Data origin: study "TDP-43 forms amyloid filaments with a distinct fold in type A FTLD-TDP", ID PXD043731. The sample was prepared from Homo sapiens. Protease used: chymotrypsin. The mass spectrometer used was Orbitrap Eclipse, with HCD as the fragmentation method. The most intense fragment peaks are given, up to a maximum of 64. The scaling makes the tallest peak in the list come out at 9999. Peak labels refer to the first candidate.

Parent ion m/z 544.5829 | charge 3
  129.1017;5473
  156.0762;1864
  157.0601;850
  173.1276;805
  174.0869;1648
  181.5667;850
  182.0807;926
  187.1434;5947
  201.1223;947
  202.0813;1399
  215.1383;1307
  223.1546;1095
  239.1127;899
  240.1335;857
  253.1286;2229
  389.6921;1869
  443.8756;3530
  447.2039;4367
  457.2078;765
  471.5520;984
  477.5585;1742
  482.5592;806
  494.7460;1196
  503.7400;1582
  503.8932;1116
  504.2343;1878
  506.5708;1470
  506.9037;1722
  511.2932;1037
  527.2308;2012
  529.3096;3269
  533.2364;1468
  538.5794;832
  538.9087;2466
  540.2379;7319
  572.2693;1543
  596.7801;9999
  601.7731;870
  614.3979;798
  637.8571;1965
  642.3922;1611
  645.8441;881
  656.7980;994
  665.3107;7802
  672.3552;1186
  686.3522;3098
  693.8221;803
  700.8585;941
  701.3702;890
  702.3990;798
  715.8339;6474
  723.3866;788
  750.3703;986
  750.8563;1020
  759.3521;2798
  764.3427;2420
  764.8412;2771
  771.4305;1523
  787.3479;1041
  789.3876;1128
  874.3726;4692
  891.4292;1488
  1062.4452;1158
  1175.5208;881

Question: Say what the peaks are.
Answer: 389.6921 -> y5++, 447.2039 -> y6++ +D, 540.2379 -> y8++ +GE, 596.7801 -> y9++ +I, 665.3107 -> y10++ +H, 443.8756 -> y10+++, 715.8339 -> y11++ +T, 477.5585 -> y11+++, 759.3521 -> y12++ +S, 506.5708 -> y12+++, 202.0813 -> b2 +NS, 1062.4452 -> y8-NH3, 1175.5208 -> y9-NH3, 656.7980 -> y10-NH3++, 174.0869 -> a2, 538.5794 -> parent-H2O+++, 538.9087 -> parent-NH3+++, 506.9037 -> y12+++ M+1

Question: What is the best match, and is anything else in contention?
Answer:
* NSTHIGEDRC[Carbamidomethyl]RTW (confidence 99%)